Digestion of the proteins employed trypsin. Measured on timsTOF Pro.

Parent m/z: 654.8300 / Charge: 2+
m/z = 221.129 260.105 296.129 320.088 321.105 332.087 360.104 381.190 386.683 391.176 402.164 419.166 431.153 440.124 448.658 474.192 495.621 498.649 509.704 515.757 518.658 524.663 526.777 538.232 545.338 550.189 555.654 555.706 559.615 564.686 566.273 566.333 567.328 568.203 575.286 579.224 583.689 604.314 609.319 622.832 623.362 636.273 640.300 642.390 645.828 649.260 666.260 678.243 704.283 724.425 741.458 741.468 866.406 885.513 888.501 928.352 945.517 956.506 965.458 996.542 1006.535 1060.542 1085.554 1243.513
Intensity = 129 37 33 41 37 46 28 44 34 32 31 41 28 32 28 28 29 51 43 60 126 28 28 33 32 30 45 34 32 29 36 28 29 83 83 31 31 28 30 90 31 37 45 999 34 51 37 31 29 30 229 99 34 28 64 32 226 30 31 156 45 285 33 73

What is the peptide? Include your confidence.
TFDGM(ox)VPISGIR (confidence 99%)

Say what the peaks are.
[(221.129, "a2"), (320.088, "internal DGM(ox)"), (545.338, "y5"), (550.189, "b5-18"), (568.203, "b5"), (604.314, "y11(2+)"), (622.832, "parent-64(2+)"), (642.390, "y6"), (645.828, "parent-18(2+)"), (649.260, "b6-18"), (724.425, "y7-17"), (741.458, "y7"), (888.501, "y8"), (945.517, "y9"), (996.542, "y10-64"), (1060.542, "y10")]

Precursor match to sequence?
By calculation the m/z is 654.8345, which means an error of -6.8 ppm.

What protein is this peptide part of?
Low-density lipoprotein receptor-related protein 2 (LRP2, F1N6H1), residues 1764 to 1775.